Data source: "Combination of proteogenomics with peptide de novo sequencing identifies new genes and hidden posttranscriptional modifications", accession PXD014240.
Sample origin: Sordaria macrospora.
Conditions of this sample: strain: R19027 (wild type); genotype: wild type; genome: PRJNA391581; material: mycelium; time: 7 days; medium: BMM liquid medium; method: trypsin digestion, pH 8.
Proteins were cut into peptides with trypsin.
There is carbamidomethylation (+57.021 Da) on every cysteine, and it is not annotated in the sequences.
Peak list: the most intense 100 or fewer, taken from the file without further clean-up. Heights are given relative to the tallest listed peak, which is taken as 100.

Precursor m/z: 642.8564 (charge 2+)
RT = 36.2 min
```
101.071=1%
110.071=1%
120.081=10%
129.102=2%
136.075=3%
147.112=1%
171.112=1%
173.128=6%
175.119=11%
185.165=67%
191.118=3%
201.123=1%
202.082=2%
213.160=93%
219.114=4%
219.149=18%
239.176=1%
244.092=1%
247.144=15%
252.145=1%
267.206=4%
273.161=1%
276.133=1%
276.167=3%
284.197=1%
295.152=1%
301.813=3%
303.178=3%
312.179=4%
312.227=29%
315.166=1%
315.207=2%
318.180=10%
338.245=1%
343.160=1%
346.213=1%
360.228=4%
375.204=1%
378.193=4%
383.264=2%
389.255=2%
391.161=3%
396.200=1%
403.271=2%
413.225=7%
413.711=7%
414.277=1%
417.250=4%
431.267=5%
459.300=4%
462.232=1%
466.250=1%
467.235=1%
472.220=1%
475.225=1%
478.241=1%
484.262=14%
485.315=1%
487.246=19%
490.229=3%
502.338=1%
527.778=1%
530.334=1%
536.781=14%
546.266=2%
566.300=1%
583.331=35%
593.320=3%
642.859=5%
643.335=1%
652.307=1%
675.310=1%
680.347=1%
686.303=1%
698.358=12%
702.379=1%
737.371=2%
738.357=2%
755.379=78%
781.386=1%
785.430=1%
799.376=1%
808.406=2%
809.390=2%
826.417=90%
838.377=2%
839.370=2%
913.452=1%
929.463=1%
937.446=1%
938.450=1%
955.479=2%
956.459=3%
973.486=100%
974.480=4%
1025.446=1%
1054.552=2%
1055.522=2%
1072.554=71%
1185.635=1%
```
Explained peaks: 175.119: y1 +R, 312.179: y2 +H, 413.225: y3 +T, 484.262: y4 +A, 583.331: y5 +V, 698.358: y6 +D, 755.379: y7 +G, 378.193: y7++, 826.417: y8 +A, 413.711: y8++, 973.486: y9 +F, 487.246: y9++, 1072.554: y10 +V, 536.781: y10++, 1185.635: y11 +I, 593.320: y11++, 213.160: b2 +VI, 312.227: b3 +V, 459.300: b4 +F, 530.334: b5 +A, 702.379: b7 +GD, 295.152: y2-NH3, 396.200: y3-NH3, 466.250: y4-H2O, 467.235: y4-NH3, 566.300: y5-NH3, 680.347: y6-H2O, 737.371: y7-H2O, 738.357: y7-NH3, 808.406: y8-H2O, 809.390: y8-NH3, 955.479: y9-H2O, 956.459: y9-NH3, 478.241: y9-H2O++, 1054.552: y10-H2O, 1055.522: y10-NH3, 527.778: y10-H2O++, 185.165: a2, 502.338: a5, 642.859: precursor++, 171.112: internal VA, 191.118: internal FA-CO, 219.114: internal FA, 219.149: internal VF-CO, 244.092: internal AGD, 247.144: internal VF, 276.133: internal FAG, 318.180: internal VFA, 343.160: internal AGDV, 360.228: internal IVF, 375.204: internal VFAG, 391.161: internal FAGD, 431.267: internal IVFA, 110.071: imm. H, 120.081: imm. F
Peptide candidates:
1) VIVFAGDVATHR, near certain, 99%
Mods: none; Monoisotopic mass: 1283.6986 Da; Precursor mass error: -0.3 ppm; Cleavages seen: 11 of 11; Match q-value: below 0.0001; Source protein: Phenol 2-monooxygenase (SMACR_03046, A0A8S8ZU06); Taxon: Sordaria macrospora; Observed mass: 1283.698 Da